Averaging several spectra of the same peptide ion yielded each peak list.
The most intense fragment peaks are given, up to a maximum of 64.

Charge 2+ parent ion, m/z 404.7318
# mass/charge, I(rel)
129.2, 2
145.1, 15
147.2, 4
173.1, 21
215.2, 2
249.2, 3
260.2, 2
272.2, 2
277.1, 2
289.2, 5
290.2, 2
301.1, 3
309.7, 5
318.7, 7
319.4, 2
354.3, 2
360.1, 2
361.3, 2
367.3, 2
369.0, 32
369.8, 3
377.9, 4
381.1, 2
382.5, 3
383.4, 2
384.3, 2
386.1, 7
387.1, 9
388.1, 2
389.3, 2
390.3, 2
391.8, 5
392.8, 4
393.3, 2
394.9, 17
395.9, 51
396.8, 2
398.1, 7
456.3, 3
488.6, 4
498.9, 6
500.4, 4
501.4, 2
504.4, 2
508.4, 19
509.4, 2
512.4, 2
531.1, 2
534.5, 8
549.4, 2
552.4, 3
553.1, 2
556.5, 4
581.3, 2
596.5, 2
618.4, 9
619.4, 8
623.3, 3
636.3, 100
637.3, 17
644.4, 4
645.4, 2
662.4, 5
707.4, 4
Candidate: TAQTFLK 0.60
Peak assignments: a2 (145.1) | y1 (147.2) | b2 (173.1) | y2 (260.2) | b3 (301.1) | y3-17 (390.3) | prec-18(2+) (395.9) | y4 (508.4) | y4 13C (509.4) | y5-18 (618.4) | y5 (636.3) | y5 13C (637.3) | b6-18 (644.4) | b6 (662.4) | y6 (707.4)

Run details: The specimen is from Schizosaccharomyces pombe. MS2 fragmentation method: CID. The fragment scans are low resolution (about ±0.5 m/z).